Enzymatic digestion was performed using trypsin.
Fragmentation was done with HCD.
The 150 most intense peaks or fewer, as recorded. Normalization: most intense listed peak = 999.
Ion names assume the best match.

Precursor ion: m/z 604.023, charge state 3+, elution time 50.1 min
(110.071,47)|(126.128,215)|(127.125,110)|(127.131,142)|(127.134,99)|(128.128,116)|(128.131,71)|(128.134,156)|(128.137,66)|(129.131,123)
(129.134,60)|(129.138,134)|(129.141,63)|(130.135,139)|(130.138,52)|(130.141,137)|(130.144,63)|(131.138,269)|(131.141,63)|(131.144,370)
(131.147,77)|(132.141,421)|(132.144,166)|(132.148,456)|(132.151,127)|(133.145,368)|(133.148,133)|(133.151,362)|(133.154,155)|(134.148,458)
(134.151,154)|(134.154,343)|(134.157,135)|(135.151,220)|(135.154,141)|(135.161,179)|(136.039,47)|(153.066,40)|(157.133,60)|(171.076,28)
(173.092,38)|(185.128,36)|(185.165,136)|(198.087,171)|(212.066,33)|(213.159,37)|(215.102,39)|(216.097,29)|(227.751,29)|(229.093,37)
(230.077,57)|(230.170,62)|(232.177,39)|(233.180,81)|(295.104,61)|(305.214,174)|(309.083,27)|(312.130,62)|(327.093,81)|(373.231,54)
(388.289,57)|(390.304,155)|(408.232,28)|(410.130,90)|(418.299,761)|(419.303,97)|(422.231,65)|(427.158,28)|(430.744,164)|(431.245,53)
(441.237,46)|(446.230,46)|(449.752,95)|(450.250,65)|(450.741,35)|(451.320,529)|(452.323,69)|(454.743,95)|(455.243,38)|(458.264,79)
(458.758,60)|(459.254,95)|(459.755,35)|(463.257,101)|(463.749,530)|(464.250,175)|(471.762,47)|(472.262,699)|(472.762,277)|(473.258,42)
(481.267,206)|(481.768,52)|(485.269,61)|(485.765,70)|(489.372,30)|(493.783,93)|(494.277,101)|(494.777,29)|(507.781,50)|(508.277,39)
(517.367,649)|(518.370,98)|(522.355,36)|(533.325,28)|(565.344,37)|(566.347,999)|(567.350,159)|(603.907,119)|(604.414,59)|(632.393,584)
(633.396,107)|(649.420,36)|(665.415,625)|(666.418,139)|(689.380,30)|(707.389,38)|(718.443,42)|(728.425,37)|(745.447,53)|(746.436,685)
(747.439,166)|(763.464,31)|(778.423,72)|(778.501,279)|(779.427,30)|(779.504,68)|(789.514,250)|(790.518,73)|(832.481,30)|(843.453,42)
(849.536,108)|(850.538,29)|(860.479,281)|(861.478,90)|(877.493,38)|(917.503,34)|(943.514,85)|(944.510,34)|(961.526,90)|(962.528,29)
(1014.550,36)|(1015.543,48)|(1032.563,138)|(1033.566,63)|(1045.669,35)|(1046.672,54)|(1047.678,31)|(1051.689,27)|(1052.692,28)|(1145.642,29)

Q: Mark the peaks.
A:
ion	m/z
y1 +K(+304.21)	451.320
y2 +D	566.347
y3 +V	665.415
y4 +L	778.501
y5 +A	849.536
b1 +(+304.21)-L	418.299
b2 +V	517.367
b3 +D	632.393
b4 +N	746.436
b5 +N	860.479
b6 +T	961.526
b7 +A	1032.563
b8 +L	1145.642
b4-H2O	728.425
b5-NH3	843.453
b6-H2O	943.514
b7-H2O	1014.550
b7-NH3	1015.543
a1	390.304
a2	489.372
a4	718.443
a5	832.481
internal AL-CO	157.133
internal TA	173.092
internal AL	185.128
internal LV-CO	185.165
internal NT-H2O	198.087
internal LV	213.159
internal VD	215.102
internal NT	216.097
internal NN	229.093
internal DN	230.077
whole tag	305.214
reporter ion	126.128
reporter ion	127.125
reporter ion	127.131
reporter ion	127.134
reporter ion	128.128
reporter ion	128.131
reporter ion	128.134
reporter ion	128.137
reporter ion	129.131
reporter ion	129.134
reporter ion	129.138
reporter ion	129.141
reporter ion	130.135
reporter ion	130.138
reporter ion	130.141
reporter ion	130.144
reporter ion	131.138
reporter ion	131.141
reporter ion	131.144
reporter ion	131.147
reporter ion	132.141
reporter ion	132.144
reporter ion	132.148
reporter ion	132.151
reporter ion	133.145
reporter ion	133.148
reporter ion	133.151
reporter ion	133.154
reporter ion	134.148
reporter ion	134.151
reporter ion	134.154
reporter ion	134.157
reporter ion	135.151
reporter ion	135.154
reporter ion	135.161
b1 iso1	419.303
y1 iso1	452.323
b2 iso1	518.370
y2 iso1	567.350
b3 iso1	633.396
y3 iso1	666.418
b4 iso1	747.439
y4 iso1	779.504
y5 iso1	850.538
b5 iso1	861.478
b6-H2O iso1	944.510
b6 iso1	962.528
b7 iso1	1033.566

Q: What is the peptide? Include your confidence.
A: (+304.21)-LVDNNTALVDK(+304.21)
Posterior probability: 0.99
Competing matches: none close

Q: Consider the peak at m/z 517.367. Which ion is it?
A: The signal at m/z 517.367 corresponds to b2, namely the first 2 residues (LV), charge 1+.